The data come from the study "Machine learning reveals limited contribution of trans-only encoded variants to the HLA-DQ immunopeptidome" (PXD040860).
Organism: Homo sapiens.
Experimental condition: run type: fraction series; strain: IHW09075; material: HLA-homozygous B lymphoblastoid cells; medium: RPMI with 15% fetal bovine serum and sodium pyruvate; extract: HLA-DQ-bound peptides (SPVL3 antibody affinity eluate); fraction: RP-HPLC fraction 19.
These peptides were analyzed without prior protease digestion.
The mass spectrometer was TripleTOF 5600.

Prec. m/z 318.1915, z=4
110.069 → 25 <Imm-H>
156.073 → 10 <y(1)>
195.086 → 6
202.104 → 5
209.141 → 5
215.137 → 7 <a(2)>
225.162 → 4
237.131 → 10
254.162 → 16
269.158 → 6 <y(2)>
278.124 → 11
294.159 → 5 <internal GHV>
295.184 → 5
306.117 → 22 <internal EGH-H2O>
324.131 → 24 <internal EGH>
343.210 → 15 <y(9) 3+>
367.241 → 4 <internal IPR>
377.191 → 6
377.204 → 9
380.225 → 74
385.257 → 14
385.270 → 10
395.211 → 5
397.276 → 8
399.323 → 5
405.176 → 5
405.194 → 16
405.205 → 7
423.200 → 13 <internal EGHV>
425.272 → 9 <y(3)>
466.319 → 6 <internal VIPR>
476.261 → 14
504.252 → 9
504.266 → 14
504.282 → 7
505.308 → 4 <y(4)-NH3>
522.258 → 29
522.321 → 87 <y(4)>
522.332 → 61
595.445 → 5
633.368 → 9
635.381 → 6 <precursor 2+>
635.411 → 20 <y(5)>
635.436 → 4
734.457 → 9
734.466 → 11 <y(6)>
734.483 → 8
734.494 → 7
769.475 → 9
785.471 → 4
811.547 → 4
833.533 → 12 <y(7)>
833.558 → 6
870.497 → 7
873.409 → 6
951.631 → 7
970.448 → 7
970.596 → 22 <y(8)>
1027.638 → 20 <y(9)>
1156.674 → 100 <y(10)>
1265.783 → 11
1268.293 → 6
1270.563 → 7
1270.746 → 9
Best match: IEGHVVIPRIH
Est. probability: 99%
Modifications: none | Error: +1.2 ppm | Matched intensity: 47% | Cleavages seen: 10 of 10 | Observed mass: 1268.737 Da | Stretches of unproven order: none